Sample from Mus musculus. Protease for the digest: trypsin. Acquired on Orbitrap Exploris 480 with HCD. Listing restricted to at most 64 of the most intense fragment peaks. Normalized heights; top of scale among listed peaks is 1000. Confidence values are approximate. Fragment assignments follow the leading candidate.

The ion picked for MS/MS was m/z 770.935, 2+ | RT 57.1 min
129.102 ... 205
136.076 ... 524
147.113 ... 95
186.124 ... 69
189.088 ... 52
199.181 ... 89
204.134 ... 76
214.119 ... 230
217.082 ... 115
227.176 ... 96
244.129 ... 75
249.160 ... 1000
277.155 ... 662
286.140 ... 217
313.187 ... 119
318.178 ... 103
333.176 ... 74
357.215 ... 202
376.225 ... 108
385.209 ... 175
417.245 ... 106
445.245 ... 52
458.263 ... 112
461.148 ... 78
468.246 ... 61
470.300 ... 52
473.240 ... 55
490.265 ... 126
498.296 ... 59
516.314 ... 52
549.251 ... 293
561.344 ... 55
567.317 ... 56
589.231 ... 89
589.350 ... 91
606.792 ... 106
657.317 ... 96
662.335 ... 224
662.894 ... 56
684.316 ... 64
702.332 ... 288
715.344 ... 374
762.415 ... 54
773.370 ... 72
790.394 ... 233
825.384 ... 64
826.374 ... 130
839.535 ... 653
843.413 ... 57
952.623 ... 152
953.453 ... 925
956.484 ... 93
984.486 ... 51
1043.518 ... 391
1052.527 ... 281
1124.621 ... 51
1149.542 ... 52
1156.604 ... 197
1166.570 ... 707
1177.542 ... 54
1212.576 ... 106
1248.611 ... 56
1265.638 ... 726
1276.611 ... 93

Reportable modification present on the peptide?
No modification to report.

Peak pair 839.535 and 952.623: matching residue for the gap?
The gap equals 113.088 and corresponds to leucine or isoleucine (L/I), which has a residue mass of 113.084.

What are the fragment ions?
y1 147.113, y3 318.178, y4 417.245, y5 516.314, y8 839.535, y9 952.623, y12^2+ 662.894, b2 217.082, b4 461.148, b6 702.332, b10 1124.621, y1-H2O 129.102, y2-NH3 244.129, b6-H2O 684.316, a2 189.088, precursor-NH3^2+ 762.415

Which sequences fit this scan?
#1 SEEDKIPLLVVGNK - 99%
Looks chimeric with: YIVNVYQISEEGK (2+, m/z 771.40): y2 204.134, b2 277.155, y3 333.176, b3 376.225, b4 490.265, y5 549.251, y6 662.335, y7 790.394, y8 953.453, y9 1052.527, y10 1166.570, y11 1265.638